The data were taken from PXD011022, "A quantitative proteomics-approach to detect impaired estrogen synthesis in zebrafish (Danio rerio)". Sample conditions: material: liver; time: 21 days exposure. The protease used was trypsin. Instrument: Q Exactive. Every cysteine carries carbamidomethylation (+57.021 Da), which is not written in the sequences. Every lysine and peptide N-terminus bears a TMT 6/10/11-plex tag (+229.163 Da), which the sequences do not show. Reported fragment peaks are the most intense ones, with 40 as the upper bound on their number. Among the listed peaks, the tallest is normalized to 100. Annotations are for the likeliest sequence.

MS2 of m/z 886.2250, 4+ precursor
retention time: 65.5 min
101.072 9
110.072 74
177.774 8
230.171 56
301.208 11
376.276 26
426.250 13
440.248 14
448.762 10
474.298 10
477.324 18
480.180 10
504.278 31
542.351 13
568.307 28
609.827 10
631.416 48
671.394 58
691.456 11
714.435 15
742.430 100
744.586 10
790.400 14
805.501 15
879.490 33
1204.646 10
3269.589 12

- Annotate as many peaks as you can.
  376.276 y1, 477.324 y2, 691.456 y4, 805.501 y5, 631.416 y7++, 301.208 b1, 542.351 b3, 671.394 b4, 742.430 b5, 879.490 b6, 440.248 b6++, 504.278 b7++, 568.307 b8++, 790.400 b12++, 609.827 b9-H2O++, 714.435 a5, 101.072 imm(Q), 110.072 imm(H), 230.171 intact tag

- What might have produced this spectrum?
  ALQEAHQQTLDDLQSEEDKVNTLTK
Estimated confidence: 99%

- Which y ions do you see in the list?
  y1, y2, y4, y5 and y7.